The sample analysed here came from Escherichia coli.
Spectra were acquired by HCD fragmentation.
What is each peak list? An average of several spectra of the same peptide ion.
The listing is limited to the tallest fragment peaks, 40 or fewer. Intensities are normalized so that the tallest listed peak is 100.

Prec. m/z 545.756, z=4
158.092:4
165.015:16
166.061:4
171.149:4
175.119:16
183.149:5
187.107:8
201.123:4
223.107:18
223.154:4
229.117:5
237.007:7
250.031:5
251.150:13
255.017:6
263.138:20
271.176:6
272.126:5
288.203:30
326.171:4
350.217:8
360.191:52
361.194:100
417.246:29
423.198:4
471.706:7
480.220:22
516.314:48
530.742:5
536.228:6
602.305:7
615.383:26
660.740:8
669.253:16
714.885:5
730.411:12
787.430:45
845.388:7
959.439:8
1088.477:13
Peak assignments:
158.09 y1-NH3
175.12 y1
201.12 VE-CO internal
223.15 a2
229.12 VE internal
251.15 b2
271.18 y2-NH3
272.13 GDV internal
288.20 y2
350.22 b3
417.25 y3
423.20 b7^2+
471.71 b8-NH3^2+
480.22 b8^2+
516.31 y4
536.23 b9-NH3^2+
602.31 b5
615.38 y5
730.41 y6
787.43 y7
845.39 b7
959.44 b8
1088.48 b9
Proposed peptide: LHVHDENNEC(+31.99)GIGDVVEIR
Est. probability: 99%
Modifications: dioxidation on C10 | Chemical formula: C89H142N28O34S | Bonds covered: 13 of 18 | Protein match: Small ribosomal subunit protein uS17 (rpsQ, P0AG63) | Residues: 44-62 | Stretches of unproven order: L1-H2, H4-D5, E6-N7, C10-I12